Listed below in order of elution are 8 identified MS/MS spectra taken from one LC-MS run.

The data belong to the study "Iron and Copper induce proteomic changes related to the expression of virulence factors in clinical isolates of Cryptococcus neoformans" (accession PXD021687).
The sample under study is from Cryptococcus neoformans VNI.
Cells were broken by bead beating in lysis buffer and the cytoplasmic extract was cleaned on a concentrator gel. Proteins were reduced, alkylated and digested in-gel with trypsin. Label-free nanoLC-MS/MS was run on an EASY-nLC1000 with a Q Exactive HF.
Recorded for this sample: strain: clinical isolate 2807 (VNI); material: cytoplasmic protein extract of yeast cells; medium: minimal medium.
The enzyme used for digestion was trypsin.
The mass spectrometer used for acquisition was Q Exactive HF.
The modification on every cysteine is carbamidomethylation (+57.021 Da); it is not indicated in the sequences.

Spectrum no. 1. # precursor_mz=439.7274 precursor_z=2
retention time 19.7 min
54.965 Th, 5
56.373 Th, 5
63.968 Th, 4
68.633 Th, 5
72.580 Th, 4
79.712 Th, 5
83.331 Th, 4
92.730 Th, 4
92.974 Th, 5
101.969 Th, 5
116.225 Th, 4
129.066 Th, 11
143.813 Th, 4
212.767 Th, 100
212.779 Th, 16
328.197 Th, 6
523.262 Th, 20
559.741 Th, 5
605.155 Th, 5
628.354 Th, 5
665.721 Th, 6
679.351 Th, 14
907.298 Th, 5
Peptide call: AGAGVGYQR (fairly high)
What each peak is: 523.262 -> y4 | 679.351 -> y6 | 129.066 -> b2

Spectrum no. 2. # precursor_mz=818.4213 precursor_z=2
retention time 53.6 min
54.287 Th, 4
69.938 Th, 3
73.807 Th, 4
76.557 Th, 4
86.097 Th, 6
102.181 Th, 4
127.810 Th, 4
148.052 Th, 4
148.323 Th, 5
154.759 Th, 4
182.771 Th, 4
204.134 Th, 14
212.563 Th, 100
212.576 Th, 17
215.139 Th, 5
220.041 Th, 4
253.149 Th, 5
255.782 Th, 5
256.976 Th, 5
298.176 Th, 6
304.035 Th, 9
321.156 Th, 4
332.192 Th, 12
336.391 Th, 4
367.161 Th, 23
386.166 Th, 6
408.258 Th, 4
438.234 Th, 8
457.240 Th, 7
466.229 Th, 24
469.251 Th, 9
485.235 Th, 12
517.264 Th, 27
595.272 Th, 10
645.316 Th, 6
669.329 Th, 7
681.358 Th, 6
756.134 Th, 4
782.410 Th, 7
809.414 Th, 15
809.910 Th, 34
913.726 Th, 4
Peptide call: QPSAVELEIAEHQGK (fairly high)
What each peak is: 204.134 -> y2 | 332.192 -> y3 | 469.251 -> y4 | 669.329 -> y6 | 782.410 -> y7 | 367.161 -> b4-NH3 | 466.229 -> b5-NH3 | 595.272 -> b6-NH3 | 809.414 -> precursor-H2O(2+) | 809.910 -> precursor-NH3(2+) | 86.097 -> immonium L/I

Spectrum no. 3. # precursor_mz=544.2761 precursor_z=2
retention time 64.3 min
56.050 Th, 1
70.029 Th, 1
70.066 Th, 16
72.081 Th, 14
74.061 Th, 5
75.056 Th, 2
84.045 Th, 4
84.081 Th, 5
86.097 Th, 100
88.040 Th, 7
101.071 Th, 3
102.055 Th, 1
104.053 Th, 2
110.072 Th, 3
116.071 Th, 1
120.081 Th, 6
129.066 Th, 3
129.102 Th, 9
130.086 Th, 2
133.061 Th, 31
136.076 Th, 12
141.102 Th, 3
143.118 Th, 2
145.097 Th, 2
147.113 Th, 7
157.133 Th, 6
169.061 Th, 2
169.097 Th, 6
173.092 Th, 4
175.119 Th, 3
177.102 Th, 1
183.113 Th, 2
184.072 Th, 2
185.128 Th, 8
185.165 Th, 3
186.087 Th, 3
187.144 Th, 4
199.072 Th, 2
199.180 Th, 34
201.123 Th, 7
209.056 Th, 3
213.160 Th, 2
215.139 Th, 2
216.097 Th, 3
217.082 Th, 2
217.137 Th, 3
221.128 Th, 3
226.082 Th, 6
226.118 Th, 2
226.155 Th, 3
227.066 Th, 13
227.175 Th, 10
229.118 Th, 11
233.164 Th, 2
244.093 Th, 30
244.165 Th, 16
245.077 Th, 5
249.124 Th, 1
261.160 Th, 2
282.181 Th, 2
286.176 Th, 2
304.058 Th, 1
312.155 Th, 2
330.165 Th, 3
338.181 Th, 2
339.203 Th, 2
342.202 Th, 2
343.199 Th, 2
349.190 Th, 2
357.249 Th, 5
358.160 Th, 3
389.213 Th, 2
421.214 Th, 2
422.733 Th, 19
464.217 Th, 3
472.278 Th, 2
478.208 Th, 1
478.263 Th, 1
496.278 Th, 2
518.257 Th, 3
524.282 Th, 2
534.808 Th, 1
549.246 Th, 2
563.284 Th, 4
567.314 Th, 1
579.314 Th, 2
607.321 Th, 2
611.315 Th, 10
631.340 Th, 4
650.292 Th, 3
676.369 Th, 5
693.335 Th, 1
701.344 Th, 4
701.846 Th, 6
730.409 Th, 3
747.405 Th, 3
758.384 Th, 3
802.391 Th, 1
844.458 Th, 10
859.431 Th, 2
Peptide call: DQPAIVDAMK (high)
What each peak is: 147.113 -> y1 | 349.190 -> y3 | 464.217 -> y4 | 563.284 -> y5 | 676.369 -> y6 | 747.405 -> y7 | 844.458 -> y8 | 422.733 -> y8(2+) | 244.093 -> b2 | 129.102 -> y1-H2O | 130.086 -> y1-NH3 | 226.082 -> b2-H2O | 227.066 -> b2-NH3 | 88.040 -> a1 | 216.097 -> a2 | 141.102 -> internal PA-CO | 157.133 -> internal AI-CO | 169.097 -> internal PA | 185.128 -> internal AI | 185.165 -> internal IV-CO | 213.160 -> internal IV | 226.118 -> internal QP | 282.181 -> internal PAI | 496.278 -> internal PAIVD | 567.314 -> internal PAIVDA | 70.066 -> immonium P | 72.081 -> immonium V | 84.045 -> immonium Q-NH3 | 84.081 -> immonium K-NH3 | 86.097 -> immonium L/I | 101.071 -> immonium Q | 104.053 -> immonium M
Probably mixed in: LDTFSSVYR (2+), giving 175.119 -> y1 | 229.118 -> b2 | 330.165 -> b3 | 338.181 -> y2 | 524.282 -> y4 | 611.315 -> y5 | 758.384 -> y6 | 859.431 -> y7

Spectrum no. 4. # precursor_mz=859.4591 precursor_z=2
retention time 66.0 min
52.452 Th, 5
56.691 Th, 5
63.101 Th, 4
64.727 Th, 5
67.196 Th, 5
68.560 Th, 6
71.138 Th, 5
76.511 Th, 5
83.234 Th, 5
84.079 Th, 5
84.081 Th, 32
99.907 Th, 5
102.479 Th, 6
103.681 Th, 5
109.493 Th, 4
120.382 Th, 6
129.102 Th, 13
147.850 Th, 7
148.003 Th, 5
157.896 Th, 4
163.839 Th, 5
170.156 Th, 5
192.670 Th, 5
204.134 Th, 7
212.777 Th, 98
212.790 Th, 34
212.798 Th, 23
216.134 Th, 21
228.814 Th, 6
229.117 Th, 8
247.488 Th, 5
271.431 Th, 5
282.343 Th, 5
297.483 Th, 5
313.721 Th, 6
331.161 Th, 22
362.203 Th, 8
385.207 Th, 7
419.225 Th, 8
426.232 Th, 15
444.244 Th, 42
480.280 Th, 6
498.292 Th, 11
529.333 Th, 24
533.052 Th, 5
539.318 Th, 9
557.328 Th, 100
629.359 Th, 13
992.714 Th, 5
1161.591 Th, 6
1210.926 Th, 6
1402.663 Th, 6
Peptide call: SKDILPQGYSPLGGTGK (high)
What each peak is: 204.134 -> y2 | 362.203 -> y4 | 419.225 -> y5 | 629.359 -> y7 | 1161.591 -> y12 | 216.134 -> b2 | 331.161 -> b3 | 444.244 -> b4 | 557.328 -> b5 | 129.102 -> y1-H2O | 426.232 -> b4-H2O | 539.318 -> b5-H2O | 529.333 -> a5 | 84.081 -> immonium K-NH3

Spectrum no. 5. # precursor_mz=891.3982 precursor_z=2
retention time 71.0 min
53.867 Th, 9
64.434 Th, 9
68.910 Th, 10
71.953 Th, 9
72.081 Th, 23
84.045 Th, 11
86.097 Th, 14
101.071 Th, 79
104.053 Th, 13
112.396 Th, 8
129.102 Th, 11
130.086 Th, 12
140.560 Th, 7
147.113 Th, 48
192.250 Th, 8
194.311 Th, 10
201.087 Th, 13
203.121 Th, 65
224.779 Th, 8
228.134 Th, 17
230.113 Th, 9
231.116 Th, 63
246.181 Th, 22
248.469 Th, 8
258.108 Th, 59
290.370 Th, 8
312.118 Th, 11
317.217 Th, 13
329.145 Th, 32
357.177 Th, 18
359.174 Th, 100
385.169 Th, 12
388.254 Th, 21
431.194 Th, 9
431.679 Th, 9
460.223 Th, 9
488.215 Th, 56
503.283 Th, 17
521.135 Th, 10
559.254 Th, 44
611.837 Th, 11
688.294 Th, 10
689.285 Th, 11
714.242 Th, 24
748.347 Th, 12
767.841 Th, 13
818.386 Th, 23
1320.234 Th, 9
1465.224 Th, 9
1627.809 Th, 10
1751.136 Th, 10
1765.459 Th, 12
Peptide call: MVQEAEEFADEDAAVK (high)
What each peak is: 147.113 -> y1 | 246.181 -> y2 | 317.217 -> y3 | 388.254 -> y4 | 503.283 -> y5 | 818.386 -> y8 | 231.116 -> b2 | 359.174 -> b3 | 488.215 -> b4 | 559.254 -> b5 | 688.294 -> b6 | 129.102 -> y1-H2O | 130.086 -> y1-NH3 | 203.121 -> a2 | 460.223 -> a4 | 201.087 -> internal EA | 228.134 -> internal VQ | 230.113 -> internal QE-CO | 258.108 -> internal QE | 329.145 -> internal QEA | 357.177 -> internal VQE | 72.081 -> immonium V | 84.045 -> immonium E-H2O | 101.071 -> immonium Q | 104.053 -> immonium M

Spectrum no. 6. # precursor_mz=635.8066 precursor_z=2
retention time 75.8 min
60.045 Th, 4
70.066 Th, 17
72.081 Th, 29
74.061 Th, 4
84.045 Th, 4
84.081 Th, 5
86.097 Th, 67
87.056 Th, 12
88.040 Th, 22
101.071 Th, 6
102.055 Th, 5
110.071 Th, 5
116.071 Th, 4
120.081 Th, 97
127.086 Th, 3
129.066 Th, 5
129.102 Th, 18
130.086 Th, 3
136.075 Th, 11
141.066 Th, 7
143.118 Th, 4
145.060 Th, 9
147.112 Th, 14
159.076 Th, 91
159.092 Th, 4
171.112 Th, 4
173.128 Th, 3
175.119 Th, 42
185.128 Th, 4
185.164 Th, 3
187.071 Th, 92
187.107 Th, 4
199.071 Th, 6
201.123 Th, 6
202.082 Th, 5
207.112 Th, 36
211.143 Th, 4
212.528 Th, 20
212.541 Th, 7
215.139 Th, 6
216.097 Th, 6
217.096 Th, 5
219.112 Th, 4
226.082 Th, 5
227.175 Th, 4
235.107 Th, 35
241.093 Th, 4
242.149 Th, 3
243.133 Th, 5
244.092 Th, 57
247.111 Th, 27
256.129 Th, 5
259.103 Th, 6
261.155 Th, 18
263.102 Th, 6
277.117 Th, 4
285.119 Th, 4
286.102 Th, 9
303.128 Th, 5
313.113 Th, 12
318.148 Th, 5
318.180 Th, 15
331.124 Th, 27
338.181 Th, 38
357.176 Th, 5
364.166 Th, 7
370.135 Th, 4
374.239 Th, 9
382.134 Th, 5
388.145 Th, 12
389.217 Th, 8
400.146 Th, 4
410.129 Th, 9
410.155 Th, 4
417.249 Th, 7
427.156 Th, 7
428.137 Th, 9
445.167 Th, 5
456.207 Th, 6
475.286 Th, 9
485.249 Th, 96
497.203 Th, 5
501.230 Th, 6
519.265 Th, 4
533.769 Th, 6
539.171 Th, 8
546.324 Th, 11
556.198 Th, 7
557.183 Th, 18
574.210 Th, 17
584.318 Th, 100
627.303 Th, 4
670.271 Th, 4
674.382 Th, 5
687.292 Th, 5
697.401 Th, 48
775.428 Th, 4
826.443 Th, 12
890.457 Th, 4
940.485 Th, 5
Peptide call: DAGSNEIVFYR (high)
What each peak is: 175.119 -> y1 | 338.181 -> y2 | 485.249 -> y3 | 584.318 -> y4 | 697.401 -> y5 | 826.443 -> y6 | 940.485 -> y7 | 187.071 -> b2 | 244.092 -> b3 | 331.124 -> b4 | 445.167 -> b5 | 574.210 -> b6 | 687.292 -> b7 | 533.769 -> y9-H2O(2+) | 226.082 -> b3-H2O | 313.113 -> b4-H2O | 427.156 -> b5-H2O | 428.137 -> b5-NH3 | 556.198 -> b6-H2O | 557.183 -> b6-NH3 | 670.271 -> b7-NH3 | 88.040 -> a1 | 159.076 -> a2 | 216.097 -> a3 | 303.128 -> a4 | 101.071 -> internal AG-CO | 129.066 -> internal AG | 145.060 -> internal GS | 202.082 -> internal SN | 215.139 -> internal EI-CO | 241.093 -> internal GSN-H2O | 243.133 -> internal EI | 259.103 -> internal GSN | 357.176 -> internal NEI | 388.145 -> internal GSNE | 60.045 -> immonium S | 72.081 -> immonium V | 84.045 -> immonium E-H2O | 86.097 -> immonium L/I | 87.056 -> immonium N | 102.055 -> immonium E | 120.081 -> immonium F | 136.075 -> immonium Y
Probably mixed in: FSFDTQATINK (2+), giving 147.112 -> y1 | 235.107 -> b2 | 261.155 -> y2 | 374.239 -> y3 | 475.286 -> y4 | 497.203 -> b4 | 546.324 -> y5 | 674.382 -> y6 | 775.428 -> y7 | 890.457 -> y8

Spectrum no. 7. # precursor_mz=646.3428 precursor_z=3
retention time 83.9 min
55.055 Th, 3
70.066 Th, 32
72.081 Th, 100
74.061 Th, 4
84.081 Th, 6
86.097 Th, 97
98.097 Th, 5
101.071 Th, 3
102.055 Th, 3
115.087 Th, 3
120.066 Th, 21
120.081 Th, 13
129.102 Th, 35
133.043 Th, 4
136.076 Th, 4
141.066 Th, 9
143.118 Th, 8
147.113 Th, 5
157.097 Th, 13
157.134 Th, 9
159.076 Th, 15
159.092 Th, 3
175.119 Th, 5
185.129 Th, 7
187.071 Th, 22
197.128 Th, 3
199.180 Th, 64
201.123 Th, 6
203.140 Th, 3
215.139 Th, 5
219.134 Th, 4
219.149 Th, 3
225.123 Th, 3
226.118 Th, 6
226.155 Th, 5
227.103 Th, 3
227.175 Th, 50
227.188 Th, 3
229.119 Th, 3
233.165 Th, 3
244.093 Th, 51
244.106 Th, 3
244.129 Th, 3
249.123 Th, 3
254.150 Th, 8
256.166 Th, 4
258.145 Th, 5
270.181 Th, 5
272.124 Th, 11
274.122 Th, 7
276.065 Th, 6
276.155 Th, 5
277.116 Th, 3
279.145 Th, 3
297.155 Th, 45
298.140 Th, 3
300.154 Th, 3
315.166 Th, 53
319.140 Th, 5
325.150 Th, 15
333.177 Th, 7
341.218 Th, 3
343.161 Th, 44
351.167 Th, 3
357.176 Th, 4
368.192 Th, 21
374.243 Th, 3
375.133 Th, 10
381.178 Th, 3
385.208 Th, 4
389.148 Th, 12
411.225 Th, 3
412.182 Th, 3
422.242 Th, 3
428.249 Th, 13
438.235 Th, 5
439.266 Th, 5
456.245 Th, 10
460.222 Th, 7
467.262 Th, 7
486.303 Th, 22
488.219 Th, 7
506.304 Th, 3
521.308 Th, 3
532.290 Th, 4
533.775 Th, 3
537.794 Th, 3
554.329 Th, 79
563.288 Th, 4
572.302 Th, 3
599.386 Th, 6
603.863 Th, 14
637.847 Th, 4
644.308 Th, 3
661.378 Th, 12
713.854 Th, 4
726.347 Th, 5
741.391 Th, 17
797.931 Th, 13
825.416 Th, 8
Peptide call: ADGVLCDVPPADKLPLTR (high)
What each peak is: 175.119 -> y1 | 486.303 -> y4 | 599.386 -> y5 | 554.329 -> y10(2+) | 603.863 -> y11(2+) | 661.378 -> y12(2+) | 741.391 -> y13(2+) | 797.931 -> y14(2+) | 187.071 -> b2 | 244.093 -> b3 | 343.161 -> b4 | 456.245 -> b5 | 325.150 -> b4-H2O | 438.235 -> b5-H2O | 159.076 -> a2 | 315.166 -> a4 | 428.249 -> a5 | 129.102 -> internal GV-CO | 157.097 -> internal GV | 197.128 -> internal VP | 215.139 -> internal LT | 244.129 -> internal DK | 270.181 -> internal GVL | 272.124 -> internal DGV | 274.122 -> internal LC | 276.065 -> internal CD | 375.133 -> internal CDV | 381.178 -> internal PPAD | 385.208 -> internal DGVL | 389.148 -> internal LCD | 488.219 -> internal VLCD | 70.066 -> immonium P | 72.081 -> immonium V | 74.061 -> immonium T | 84.081 -> immonium K-NH3 | 86.097 -> immonium L/I | 133.043 -> immonium C(cam)

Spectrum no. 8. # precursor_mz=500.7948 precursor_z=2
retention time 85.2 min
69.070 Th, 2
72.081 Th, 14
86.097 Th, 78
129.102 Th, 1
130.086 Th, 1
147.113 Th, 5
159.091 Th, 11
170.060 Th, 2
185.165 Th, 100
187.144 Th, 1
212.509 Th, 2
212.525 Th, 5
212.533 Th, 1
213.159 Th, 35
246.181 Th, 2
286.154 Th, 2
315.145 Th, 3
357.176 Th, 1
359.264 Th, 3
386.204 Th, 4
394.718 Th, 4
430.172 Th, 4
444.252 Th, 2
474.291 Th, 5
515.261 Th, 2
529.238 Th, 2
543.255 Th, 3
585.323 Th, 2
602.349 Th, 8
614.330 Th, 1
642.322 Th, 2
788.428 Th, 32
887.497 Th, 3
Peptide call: IVWQDIVK (high)
What each peak is: 147.113 -> y1 | 246.181 -> y2 | 359.264 -> y3 | 474.291 -> y4 | 602.349 -> y5 | 788.428 -> y6 | 394.718 -> y6(2+) | 887.497 -> y7 | 444.252 -> y7(2+) | 213.159 -> b2 | 642.322 -> b5 | 129.102 -> y1-H2O | 130.086 -> y1-NH3 | 585.323 -> y5-NH3 | 386.204 -> y6-NH3(2+) | 185.165 -> a2 | 614.330 -> a5 | 286.154 -> internal VW | 315.145 -> internal WQ | 357.176 -> internal QDI | 430.172 -> internal WQD | 529.238 -> internal VWQD | 543.255 -> internal WQDI | 72.081 -> immonium V | 86.097 -> immonium L/I | 159.091 -> immonium W